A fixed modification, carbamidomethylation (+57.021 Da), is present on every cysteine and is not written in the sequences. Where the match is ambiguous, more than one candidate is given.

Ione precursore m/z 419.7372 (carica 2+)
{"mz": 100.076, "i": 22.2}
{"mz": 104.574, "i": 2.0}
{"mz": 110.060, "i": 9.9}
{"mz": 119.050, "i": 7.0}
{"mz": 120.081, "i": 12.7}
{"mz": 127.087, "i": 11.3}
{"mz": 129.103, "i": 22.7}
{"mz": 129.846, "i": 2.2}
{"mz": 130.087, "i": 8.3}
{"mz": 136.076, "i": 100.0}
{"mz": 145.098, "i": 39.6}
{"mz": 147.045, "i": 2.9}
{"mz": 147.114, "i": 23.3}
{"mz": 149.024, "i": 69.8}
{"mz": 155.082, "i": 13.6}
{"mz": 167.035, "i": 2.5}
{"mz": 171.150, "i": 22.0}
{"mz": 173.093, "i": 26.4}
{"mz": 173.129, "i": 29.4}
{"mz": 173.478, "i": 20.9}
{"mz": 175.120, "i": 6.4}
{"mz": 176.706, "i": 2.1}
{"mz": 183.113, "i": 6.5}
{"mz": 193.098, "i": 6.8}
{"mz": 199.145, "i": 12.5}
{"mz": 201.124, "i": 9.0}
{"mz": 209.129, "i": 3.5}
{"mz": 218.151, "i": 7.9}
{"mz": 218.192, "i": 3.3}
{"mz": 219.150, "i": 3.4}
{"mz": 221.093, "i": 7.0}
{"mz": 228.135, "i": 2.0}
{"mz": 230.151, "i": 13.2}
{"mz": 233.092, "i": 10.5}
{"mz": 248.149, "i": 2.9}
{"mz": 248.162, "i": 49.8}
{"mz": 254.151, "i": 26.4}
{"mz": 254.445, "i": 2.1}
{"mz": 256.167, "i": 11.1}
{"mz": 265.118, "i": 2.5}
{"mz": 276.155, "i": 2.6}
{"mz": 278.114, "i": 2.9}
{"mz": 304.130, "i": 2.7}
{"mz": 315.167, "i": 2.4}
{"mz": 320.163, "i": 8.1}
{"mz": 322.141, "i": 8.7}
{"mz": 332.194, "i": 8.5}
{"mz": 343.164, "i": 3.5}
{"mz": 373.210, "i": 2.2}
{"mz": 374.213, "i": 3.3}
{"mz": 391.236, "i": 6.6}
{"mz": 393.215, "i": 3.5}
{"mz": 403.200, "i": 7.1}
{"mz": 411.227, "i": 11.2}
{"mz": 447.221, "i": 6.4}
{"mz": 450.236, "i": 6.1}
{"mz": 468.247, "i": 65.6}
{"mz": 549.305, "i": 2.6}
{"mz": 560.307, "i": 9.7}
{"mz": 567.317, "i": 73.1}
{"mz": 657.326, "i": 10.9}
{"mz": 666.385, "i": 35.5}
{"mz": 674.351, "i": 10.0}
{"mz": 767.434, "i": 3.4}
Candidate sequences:
#1 ATVVGYTK (prob. 99%)
Elemental formula: C38H63N9O12
Calculated mass: 837.4596 Da
Precursor mass error: +0.3 ppm
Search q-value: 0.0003
Protein: Phenylacetate-coenzyme A ligase (paaK-2, Q72BM0)
Location: 97-104
Species: Nitratidesulfovibrio vulgaris
Precursor neutral mass: 837.460 Da
Identified fragments: y1-H2O+ = 129.103; y1-NH3+ = 130.087; Y immonium = 136.076; a2+ = 145.098; y1+ = 147.114; b2-H2O+ = 155.082; int(VV-CO) = 171.150; b2+ = 173.093; int(TV-CO) = 173.129; int(TV-H2O) = 183.113; int(GY-CO) = 193.098; int(VV) = 199.145; int(TV) = 201.124; int(GY) = 221.093; y2-H2O+ = 230.151; y2+ = 248.162; b3-H2O+ = 254.151; int(VVG) = 256.167; int(YT) = 265.118; int(GYT-H2O) = 304.130; int(VGY) = 320.163; int(GYT) = 322.141; y3-H2O+ = 393.215; y3+ = 411.227; y4-H2O+ = 450.236; y4+ = 468.247; y5-H2O+ = 549.305; y5+ = 567.317; y6+ = 666.385; b7-H2O+ = 674.351; y7+ = 767.434

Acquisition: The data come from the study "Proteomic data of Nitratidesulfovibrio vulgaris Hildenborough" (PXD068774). Sampled organism(s): Nitratidesulfovibrio vulgaris str. Hildenborough. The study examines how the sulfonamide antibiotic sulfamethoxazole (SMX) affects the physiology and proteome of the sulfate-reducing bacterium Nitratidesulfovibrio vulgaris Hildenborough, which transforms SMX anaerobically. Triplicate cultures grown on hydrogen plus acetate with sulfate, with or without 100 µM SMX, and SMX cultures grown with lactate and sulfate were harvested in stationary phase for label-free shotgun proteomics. Sample details: strain: Hildenborough DSM 644; material: whole cell pellet; treatment: no sulfamethoxazole; dose: 0 µM; medium: hydrogen, acetate, sulfate; time: day 31, late stationary phase; extract: tryptic digest of crude extract. Proteolytic enzyme: trypsin. Instrument = Orbitrap Fusion; fragmentation = HCD.